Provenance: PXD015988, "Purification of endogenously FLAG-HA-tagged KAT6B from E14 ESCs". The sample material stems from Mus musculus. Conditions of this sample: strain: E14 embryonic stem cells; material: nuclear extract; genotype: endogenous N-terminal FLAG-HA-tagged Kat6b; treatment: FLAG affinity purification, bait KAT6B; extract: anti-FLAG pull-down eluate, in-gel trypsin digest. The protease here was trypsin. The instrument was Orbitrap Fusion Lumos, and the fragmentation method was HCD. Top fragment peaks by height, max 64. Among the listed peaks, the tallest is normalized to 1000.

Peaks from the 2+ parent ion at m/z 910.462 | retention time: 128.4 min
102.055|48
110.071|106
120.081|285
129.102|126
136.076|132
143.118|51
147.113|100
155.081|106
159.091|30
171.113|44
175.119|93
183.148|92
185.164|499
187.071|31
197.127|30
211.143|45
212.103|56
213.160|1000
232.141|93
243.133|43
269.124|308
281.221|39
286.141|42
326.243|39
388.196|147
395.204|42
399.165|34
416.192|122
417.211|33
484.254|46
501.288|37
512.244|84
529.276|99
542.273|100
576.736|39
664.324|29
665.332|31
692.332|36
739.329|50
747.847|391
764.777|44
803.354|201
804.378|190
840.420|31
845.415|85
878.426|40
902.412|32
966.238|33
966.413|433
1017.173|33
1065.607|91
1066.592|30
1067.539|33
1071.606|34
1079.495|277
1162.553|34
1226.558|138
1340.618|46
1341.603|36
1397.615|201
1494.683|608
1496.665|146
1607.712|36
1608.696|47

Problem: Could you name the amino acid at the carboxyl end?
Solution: Arginine (R)

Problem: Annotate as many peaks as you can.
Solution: b2 (213.16) | y12 (1494.68) | a2 (185.16) | y7 (966.41) | y12++ (747.85) | int. PGN (269.12) | immonium F (120.08) | y8 (1079.50) | y11 (1397.62) | y6 (803.35) | y13++ (804.38) | y9 (1226.56) | immonium Y (136.08) | int. PGNF (416.19) | int. PG (155.08) | y4 (542.27) | int. PGNFL (529.28) | y2 (232.14) | y1 (175.12) | int. LP-CO (183.15) | y14-NH3++ (845.42) | y12-NH3++ (739.33) | y10 (1340.62) | int. LP (211.14) | y3 (395.20) | b3 (326.24)

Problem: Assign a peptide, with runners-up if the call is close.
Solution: IVLPGNFLYC[Carbamidomethyl]TFYGR
Reliability: near certain, 99%

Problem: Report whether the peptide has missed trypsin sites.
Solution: Missed cleavages: none.

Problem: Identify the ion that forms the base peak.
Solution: m/z 213.160 = b2; the first 2 residues (IV), charge 1+.

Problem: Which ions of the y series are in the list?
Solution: y1, y2, y3, y4, y6, y7, y8, y9, y10, y11, y12 and y13.